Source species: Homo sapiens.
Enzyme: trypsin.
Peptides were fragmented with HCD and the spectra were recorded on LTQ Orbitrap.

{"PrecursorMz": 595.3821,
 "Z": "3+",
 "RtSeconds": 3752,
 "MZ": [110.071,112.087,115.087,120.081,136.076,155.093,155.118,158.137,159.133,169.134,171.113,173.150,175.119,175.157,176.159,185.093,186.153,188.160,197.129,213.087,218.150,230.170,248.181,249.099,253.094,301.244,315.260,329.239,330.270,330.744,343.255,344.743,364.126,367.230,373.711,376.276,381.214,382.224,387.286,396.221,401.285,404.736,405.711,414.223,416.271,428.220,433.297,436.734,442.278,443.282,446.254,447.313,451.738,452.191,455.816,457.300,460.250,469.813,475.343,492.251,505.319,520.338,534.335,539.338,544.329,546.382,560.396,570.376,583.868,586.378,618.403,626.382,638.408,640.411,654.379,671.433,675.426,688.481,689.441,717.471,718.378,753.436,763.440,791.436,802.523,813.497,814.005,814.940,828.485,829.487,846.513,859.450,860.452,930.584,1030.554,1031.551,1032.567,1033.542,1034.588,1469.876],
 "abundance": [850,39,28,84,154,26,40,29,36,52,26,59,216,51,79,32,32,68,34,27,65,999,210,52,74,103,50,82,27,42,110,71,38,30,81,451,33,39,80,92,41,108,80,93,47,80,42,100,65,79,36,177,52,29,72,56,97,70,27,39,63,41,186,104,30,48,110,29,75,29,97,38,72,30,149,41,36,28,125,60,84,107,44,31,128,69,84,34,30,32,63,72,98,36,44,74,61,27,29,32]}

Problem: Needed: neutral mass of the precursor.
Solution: It comes to 1783.124 Da, via (m/z − 1.00728) × 3.

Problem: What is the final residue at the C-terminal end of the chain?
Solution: K, lysine.

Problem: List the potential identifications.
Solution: (+229.16)-K(+229.16)TLHEVLEK(+229.16)
Chance of being right: 99%

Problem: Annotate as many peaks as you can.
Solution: 110.071 immonium H, 230.170 whole tag, 344.743 b(2)^2, 376.276 y(1), 401.285 b(3)^2, 469.813 b(4)^2, 505.319 y(2), 534.335 b(5)^2, 583.868 b(6)^2, 618.403 y(3), 640.411 b(7)^2, 688.481 b(2), 717.471 y(4), 829.487 y(5)-NH3, 846.513 y(5)